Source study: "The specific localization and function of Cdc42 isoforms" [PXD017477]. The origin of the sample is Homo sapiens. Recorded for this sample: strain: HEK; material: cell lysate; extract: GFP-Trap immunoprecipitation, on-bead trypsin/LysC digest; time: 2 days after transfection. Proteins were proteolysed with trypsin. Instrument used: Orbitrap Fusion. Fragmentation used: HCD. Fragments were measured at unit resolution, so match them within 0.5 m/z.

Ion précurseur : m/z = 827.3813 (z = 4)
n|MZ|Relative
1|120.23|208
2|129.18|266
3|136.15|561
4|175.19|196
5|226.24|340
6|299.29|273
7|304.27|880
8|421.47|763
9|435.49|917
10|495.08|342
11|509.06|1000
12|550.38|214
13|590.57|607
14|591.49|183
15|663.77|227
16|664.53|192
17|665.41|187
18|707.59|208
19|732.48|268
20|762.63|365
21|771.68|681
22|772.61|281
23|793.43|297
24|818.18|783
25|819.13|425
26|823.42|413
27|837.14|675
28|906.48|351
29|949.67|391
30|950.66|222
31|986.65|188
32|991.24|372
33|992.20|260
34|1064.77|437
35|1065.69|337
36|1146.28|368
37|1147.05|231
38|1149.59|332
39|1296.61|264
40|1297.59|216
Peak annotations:
175.19: y1
304.27: y2
550.38: y4
793.43: y6
906.48: y7
1149.59: y9
1296.61: y10
818.18: y13(2+)
991.24: y16(2+)
1064.77: y17(2+)
1146.28: y18(2+)
732.48: b6
435.49: b7(2+)
509.06: b8(2+)
590.57: b9(2+)
663.77: b10(2+)
707.59: b11(2+)
771.68: b12(2+)
837.14: b13(2+)
949.67: b15(2+)
120.23: Imm-F
136.15: Imm-Y
1297.59: y10 13C
Call: FNRDQAHFYFSQMPQIFDKLQDMDER
Estimated probability: 0.99
Alternative assignments: none close
Precursor error: -1.9 ppm
Matched intensity: 66%
Bonds covered: 16 of 25
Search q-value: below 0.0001
Precursor neutral mass: 3305.496 Da
Order not fixed by the main ion series: F1-A6, P14-Q15, D18-K19, Q21-D22, M23-D24